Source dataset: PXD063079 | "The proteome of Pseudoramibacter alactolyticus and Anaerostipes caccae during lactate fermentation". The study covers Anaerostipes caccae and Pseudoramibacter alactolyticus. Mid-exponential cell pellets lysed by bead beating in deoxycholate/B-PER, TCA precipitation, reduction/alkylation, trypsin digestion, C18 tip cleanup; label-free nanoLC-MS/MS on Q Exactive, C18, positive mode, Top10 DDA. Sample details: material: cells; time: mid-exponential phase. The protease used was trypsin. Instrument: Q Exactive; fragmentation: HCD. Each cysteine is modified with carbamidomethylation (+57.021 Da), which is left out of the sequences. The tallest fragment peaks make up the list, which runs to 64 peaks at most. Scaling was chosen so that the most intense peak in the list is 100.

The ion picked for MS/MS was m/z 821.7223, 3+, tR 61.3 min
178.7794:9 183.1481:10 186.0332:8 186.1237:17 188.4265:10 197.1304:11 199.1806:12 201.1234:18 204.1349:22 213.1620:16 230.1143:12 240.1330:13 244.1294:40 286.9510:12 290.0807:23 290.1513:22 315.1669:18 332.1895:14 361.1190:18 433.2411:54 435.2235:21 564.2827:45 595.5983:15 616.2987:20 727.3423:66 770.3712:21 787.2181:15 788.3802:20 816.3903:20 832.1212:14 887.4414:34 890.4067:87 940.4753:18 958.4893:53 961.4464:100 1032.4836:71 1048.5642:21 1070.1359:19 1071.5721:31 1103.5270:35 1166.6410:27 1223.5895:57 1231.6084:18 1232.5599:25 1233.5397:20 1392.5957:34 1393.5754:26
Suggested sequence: DKDAVSATVALCEAAAYYMTQGK
Estimated confidence: 0.99
Formula: C105H167N27O37S2 | Monoisotopic mass: 2462.1458 Da | Error: -0.3 ppm | Explained intensity: 72% | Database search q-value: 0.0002 | Protein match: Phosphoglucomutase (ANACAC_02851, B0MH89) | Position in protein: 418-440 | Measured neutral mass: 2462.145 Da | Stretches of unproven order: D1-K2, D3-S6, A7-T8, G22-K23
Annotation: y2 +GK 204.1349; y3 +Q 332.1895; y4 +T 433.2411; y5 +M 564.2827; y6 +Y 727.3423; y7 +Y 890.4067; y8 +A 961.4464; y9 +A 1032.4836; y10 +A 1103.5270; y11 +E 1232.5599; y12 +C 1392.5957; b2 +DK 244.1294; b6 616.2987; b8 +AT 788.3802; b9 +V 887.4414; b10 +A 958.4893; b11 +L 1071.5721; b12 +C 1231.6084; y2-H2O 186.1237; y3-NH3 315.1669; b8-H2O 770.3712; b9-H2O^2+ 435.2235; b10-H2O 940.4753; int(TV) 201.1234; int(TQ) 230.1143; int(CE) 290.0807; int(CEA) 361.1190